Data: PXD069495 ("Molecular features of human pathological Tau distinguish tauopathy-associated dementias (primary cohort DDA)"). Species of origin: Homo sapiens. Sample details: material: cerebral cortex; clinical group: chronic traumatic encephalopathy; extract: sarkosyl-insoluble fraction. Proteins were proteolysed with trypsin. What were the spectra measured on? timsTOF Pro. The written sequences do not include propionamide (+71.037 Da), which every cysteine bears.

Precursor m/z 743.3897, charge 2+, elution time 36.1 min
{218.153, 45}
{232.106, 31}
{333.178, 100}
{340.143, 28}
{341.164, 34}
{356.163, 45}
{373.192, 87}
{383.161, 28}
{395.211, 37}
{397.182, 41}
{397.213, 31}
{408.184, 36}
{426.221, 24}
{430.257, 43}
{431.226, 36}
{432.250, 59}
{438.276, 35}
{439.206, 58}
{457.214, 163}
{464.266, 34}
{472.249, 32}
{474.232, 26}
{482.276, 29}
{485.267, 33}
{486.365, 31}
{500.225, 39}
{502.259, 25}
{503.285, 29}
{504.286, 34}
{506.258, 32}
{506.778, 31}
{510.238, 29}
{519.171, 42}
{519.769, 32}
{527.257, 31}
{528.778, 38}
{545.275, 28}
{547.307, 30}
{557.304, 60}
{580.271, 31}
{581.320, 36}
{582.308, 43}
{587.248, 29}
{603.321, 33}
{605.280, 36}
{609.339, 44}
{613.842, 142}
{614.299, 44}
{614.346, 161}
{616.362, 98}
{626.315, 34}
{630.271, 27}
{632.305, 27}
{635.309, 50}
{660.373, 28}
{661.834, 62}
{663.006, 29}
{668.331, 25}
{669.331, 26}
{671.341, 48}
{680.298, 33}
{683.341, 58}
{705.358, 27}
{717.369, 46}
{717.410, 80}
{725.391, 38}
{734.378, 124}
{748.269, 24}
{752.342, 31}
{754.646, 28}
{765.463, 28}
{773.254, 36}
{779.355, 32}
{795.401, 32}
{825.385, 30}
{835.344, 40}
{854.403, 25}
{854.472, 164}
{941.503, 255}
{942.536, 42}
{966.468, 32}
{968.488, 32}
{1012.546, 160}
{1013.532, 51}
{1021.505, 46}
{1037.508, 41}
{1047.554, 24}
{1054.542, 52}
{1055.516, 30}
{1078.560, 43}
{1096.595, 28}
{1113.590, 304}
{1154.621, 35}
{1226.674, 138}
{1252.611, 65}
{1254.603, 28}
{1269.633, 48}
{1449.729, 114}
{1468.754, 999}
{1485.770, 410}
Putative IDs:
1. QMLTASHTLAVDAK (confidence 0.99)
Monoisotopic mass: 1484.7657 Da; Precursor mass error: -0.6 ppm; Matched intensity: 48%; Protein: Protein-tyrosine kinase 2-beta (PTK2B, Q14289); Position in protein: 975-988; Precursor neutral mass: 1484.765 Da
Fragment matches: y2 at 218.153, y3 at 333.178, b3-NH3 at 356.163, b3 at 373.192, internal TASH at 397.182, y4 at 432.250, b4-NH3 at 457.214, b4 at 474.232, y5-H2O at 485.267, y5 at 503.285, y10++ at 506.778, b5-H2O at 527.257, b5 at 545.275, y11++ at 557.304, y12++ at 613.842, b6-H2O at 614.299, y12++ 13C at 614.346, y6 at 616.362, b12-NH3++ at 626.315, b6 at 632.305, b13-NH3++ at 661.834, y7 at 717.410, parent-H2O++ at 734.378, b7-NH3 at 752.342, y8 at 854.472, y9 at 941.503, b9-NH3 at 966.468, y10 at 1012.546, b10-NH3 at 1037.508, b10 at 1054.542, y11 at 1113.590, y12 at 1226.674, parent at 1485.770